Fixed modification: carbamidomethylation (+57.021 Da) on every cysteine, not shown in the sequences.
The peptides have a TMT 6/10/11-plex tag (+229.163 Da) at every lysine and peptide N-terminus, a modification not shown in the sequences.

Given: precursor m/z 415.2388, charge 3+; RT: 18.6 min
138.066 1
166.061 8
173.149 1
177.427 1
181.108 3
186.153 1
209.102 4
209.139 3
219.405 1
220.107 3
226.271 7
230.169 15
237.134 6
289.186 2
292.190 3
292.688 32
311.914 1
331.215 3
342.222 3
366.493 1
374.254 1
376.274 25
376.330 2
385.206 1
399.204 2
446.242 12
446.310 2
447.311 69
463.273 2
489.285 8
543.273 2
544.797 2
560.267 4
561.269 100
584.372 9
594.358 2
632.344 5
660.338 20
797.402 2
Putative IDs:
#1 TDDVHAK, 0.99
PTMs: only the fixed ones
Formula: C48[13C]8H92N12[15N]2O17
Calculated monoisotopic mass: 1242.6974 Da
Precursor error: -2.3 ppm
Cleavages seen: 6 of 6
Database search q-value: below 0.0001
Protein match: ATP-dependent RNA helicase DDX1 (DDX1, Q92499)
Measured neutral mass: 1242.695 Da
Stretches of unproven order: none
Peak identities: 181.108: int. HA-CO, 209.102: int. HA, 209.139: int. VH-CO, 230.169: intact tag, 237.134: int. VH, 292.688: y3++, 331.215: b1+, 342.222: y4++, 376.274: y1+, 399.204: b5++, 446.242: b2+, 447.311: y2+, 561.269: b3+, 584.372: y3+, 632.344: a4+, 660.338: b4+, 797.402: b5+

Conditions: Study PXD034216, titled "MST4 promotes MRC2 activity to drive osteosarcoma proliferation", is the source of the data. Material from Homo sapiens was analysed. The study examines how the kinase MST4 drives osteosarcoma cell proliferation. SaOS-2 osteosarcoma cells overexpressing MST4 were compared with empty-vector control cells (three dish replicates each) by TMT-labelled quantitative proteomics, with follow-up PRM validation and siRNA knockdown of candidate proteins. The sample: strain: SaOS-2; material: osteosarcoma cells; tmt mix: MST4 overexpression and empty vector control, three replicates each. Proteins were proteolysed with trypsin. Fragment spectra were generated by HCD and measured on Orbitrap Fusion.